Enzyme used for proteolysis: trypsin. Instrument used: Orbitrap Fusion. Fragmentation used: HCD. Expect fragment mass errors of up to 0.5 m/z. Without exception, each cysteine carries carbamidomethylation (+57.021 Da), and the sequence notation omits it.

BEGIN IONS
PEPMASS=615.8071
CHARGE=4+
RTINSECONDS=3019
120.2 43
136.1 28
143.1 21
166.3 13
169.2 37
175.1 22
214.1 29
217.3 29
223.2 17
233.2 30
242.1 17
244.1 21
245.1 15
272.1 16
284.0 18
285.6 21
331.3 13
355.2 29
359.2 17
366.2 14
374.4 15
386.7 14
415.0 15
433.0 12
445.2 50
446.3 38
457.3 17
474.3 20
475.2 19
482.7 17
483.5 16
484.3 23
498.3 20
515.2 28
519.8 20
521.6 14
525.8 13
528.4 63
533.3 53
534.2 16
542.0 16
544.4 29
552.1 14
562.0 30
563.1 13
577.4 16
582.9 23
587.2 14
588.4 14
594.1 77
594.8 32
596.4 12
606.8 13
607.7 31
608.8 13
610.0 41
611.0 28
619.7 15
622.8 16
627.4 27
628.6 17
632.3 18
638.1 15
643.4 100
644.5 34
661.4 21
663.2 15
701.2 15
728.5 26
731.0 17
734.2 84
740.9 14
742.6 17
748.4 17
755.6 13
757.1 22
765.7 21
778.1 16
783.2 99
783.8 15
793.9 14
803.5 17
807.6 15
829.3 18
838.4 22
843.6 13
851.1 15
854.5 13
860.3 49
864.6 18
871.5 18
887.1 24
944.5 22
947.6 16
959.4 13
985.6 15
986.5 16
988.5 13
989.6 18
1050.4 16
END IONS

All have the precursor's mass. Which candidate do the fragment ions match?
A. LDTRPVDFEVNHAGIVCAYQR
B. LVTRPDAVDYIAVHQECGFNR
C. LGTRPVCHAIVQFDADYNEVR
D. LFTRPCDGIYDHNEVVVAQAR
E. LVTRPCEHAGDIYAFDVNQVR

It's D: LFTRPCDGIYDHNEVVVAQAR.

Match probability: 99%
Peak labels: imm. F = 120.2; imm. Y = 136.1; y1 = 175.1; a2 = 233.2; y3 = 374.4; y4 = 445.2; b8^2 = 474.3; y5 = 544.4; y10^2 = 562.0; y11^2 = 619.7; y6 = 643.4; y6 iso1 = 644.5; y19^3 = 734.2; y7 = 742.6; y20^3 = 783.2; y15^2 = 843.6; b14^2 = 860.3; y8 = 871.5; b8 = 947.6; y9 = 985.6